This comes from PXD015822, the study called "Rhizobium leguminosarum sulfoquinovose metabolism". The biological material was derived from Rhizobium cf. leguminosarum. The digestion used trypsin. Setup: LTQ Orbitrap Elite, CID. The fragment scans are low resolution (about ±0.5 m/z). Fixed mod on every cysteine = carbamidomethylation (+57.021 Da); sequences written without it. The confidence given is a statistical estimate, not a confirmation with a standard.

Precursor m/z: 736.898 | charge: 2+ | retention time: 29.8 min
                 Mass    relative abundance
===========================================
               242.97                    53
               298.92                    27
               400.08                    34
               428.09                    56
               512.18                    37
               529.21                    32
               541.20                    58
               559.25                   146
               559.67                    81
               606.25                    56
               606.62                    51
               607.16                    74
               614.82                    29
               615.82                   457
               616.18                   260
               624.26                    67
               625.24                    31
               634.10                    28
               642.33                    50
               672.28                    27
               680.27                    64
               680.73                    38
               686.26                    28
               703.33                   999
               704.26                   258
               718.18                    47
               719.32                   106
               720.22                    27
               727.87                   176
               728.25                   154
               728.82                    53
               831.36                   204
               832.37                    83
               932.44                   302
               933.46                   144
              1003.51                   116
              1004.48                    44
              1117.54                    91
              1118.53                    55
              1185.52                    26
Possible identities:
1. LEINATKPMATQR [confident]
Mods: none | Molecular formula: C62H109N19O20S | Monoisotopic mass: 1471.7817 Da | Matched intensity: 74% | Bond coverage: 8 of 12 | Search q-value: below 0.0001 | Precursor neutral mass: 1471.781 Da | Residues whose order the peaks leave open: M9-R13
Fragment ions:
y5	606.25
y6	703.33
y7	831.36
y8	932.44
y9	1003.51
y10	1117.54
y10^2	559.25
y11^2	615.82
y12^2	680.27
b2	242.97
b5	541.20
b6	642.33
y6-NH3	686.26
b6-H2O	624.26
precursor-H2O^2	727.87
y6 M+1	704.26
y7 M+1	832.37
y8 M+1	933.46
y9 M+1	1004.48
y10 M+1	1118.53